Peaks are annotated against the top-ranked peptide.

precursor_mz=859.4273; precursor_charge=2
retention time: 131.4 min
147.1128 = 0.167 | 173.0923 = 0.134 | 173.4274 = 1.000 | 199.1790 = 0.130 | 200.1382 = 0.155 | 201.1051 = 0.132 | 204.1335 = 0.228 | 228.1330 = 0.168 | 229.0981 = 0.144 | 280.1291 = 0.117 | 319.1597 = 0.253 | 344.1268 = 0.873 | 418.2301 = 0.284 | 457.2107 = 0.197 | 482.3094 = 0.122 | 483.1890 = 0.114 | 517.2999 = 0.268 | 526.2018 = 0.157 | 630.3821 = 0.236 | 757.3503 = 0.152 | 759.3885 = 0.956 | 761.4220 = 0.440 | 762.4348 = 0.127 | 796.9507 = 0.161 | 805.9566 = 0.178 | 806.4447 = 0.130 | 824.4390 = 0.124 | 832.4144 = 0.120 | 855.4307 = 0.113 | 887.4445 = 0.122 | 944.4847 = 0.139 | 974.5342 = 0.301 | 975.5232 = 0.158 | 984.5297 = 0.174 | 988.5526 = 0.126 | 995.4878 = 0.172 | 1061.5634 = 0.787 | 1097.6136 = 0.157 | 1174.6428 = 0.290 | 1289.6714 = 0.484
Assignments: 759.3885 = y14²⁺; 344.1268 = int. PMD; 1061.5634 = y10; 1289.6714 = y12; 761.4220 = y7; 974.5342 = y9; 1174.6428 = y11; 418.2301 = y4; 517.2999 = y5; 319.1597 = y3; 630.3821 = y6; 204.1335 = y2; 457.2107 = int. PMDI; 147.1128 = y1; 526.2018 = b5-H2O; 229.0981 = int. PM; 173.0923 = a2; 201.1051 = int. PM-CO; 280.1291 = b3-H2O
Candidate peptides:
- EAPMDISNVMLVVDGK (prob. 99%)
Modifications: none; Calculated mass: 1716.8426 Da; Intensity explained: 63%; Cleavages seen: 12 of 15; Species: [Clostridium] asparagiforme; Observed mass: 1716.840 Da

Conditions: Sample details: material: cell lysate; treatment: vehicle (DMSO); time: 4 h. Protease used: trypsin. Mass spectrometer used: Orbitrap Fusion.